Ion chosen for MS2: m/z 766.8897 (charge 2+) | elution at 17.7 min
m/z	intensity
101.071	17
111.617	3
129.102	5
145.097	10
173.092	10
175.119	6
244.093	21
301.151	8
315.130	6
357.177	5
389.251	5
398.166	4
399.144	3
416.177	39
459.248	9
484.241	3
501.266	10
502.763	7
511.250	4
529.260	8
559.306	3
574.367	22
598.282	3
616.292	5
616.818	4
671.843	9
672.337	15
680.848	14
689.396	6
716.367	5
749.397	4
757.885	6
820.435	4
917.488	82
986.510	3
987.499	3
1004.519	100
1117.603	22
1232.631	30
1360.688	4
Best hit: TAQDISPMDGKTLR (confidence 99%)
Mods: none | Calculated monoisotopic mass: 1531.7664 Da | Error: -1.0 ppm | Matched intensity: 97% | Cleavages seen: 11 of 13 | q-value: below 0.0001 | Protein: Cysteine--tRNA ligase (cysS, B2UQX2) | Position in protein: 11-24 | Taxon: Akkermansia muciniphila | Neutral mass: 1531.765 Da | Order not fixed by the main ion series: G10-K11, T12-L13
Annotated peaks:
101.071 immonium Q
145.097 a2
173.092 b2
175.119 y1
244.093 int QD
301.151 b3
315.130 int AQD
357.177 int QDI
389.251 y3
398.166 b4-H2O
416.177 b4
459.248 y8++
501.266 a5
502.763 y9++
511.250 b5-H2O
529.260 b5
559.306 y10++
574.367 y5
598.282 b6-H2O
616.292 b6
616.818 y11++
671.843 y12-H2O++
672.337 y12-NH3++
680.848 y12++
689.396 y6
716.367 y13++
757.885 precursor-H2O++
820.435 y7
917.488 y8
986.510 y9-H2O
987.499 y9-NH3
1004.519 y9
1117.603 y10
1232.631 y11
1360.688 y12

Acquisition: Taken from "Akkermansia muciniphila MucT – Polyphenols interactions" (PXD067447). Species: Akkermansia muciniphila ATCC BAA-835. Experimental condition: strain: MucT (ATCC BAA-835); material: cells; medium: basal medium; treatment: vehicle control; time: 21 h. Proteolysis: trypsin. Fragment spectra were generated by HCD and measured on Orbitrap Exploris 480.